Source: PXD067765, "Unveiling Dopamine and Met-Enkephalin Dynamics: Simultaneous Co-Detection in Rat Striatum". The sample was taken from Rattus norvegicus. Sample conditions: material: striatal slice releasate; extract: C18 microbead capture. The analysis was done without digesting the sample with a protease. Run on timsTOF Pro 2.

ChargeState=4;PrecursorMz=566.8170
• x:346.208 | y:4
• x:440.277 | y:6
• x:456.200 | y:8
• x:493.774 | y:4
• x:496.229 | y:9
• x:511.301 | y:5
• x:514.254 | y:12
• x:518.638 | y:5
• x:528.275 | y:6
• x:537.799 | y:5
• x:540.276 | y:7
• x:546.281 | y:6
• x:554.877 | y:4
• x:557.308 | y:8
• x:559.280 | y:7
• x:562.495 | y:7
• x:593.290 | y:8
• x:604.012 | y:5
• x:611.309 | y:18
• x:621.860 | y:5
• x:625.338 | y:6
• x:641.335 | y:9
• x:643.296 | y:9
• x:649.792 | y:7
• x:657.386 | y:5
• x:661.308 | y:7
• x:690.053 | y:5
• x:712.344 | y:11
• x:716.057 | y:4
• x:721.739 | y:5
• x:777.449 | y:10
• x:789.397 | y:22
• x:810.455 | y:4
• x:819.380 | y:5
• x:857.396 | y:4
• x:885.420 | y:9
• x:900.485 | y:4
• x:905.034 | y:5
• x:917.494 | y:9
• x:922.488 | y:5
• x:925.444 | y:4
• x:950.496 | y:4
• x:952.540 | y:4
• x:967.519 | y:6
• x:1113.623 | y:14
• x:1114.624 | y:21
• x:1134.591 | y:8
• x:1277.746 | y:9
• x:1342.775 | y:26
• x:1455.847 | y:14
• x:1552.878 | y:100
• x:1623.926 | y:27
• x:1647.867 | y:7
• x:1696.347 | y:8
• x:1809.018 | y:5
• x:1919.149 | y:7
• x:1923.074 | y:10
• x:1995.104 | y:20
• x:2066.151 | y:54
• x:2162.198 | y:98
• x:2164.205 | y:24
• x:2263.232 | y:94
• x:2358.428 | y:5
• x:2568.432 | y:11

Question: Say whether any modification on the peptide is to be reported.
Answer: Nope.

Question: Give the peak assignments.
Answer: 546.28: y5; 661.31: y6; 789.40: y7; 917.49: y8; 1113.62: y10; 557.31: y10²⁺; 1342.78: y12; 1455.85: y13; 1552.88: y14; 1623.93: y15; 1809.02: y17; 905.03: y17²⁺; 1995.10: y19; 2066.15: y20; 721.74: y21³⁺; 456.20: b5; 641.34: b7; 712.34: b8; 922.49: b10; 528.28: y5-H2O; 643.30: y6-H2O; 900.49: y8-NH3; 1134.59: b12-NH3; 950.50: b19-H2O²⁺; 440.28: int. PLTK; 540.28: int. PAADGK

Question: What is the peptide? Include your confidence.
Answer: TPAADGKAPLTKPVKKDAQAEK (99%)

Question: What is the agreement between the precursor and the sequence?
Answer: The theoretical value, m/z 566.8207, yields a relative error of -6.5 ppm.

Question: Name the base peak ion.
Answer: For m/z 1552.878, the assignment is y14: the last 14 residues (PLTKPVKKDAQAEK), charge 1+.

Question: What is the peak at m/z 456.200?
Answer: m/z 456.200 is assigned as b5, that is, the first 5 residues (TPAAD), charge 1+.